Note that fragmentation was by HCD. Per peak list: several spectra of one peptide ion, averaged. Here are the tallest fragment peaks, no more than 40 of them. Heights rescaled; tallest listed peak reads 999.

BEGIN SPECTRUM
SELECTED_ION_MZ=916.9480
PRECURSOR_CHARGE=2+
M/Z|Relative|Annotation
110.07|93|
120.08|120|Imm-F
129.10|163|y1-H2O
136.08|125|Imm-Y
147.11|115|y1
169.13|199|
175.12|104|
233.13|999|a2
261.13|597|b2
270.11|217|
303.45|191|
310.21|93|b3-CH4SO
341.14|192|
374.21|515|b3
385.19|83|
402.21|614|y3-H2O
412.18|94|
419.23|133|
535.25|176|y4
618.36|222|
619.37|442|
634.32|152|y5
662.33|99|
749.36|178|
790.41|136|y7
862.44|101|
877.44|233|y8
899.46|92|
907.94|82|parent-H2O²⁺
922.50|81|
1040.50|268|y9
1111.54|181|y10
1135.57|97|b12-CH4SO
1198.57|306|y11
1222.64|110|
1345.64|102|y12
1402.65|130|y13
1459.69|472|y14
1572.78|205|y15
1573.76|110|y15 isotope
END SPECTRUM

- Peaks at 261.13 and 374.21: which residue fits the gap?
  Taking the difference yields 113.08, in agreement with leucine or isoleucine (L/I), residue mass 113.08.

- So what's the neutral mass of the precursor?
  Neutral mass: 1831.881 Da; formula: (m/z − 1.00728) × 2.

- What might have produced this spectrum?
  M[Oxidation]IIGGFSAYSGVVDW[Oxidation]AK
Reliability: 99%

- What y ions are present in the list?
  y1, y4, y5, y7, y8, y9, y10, y11, y12, y13, y14 and y15.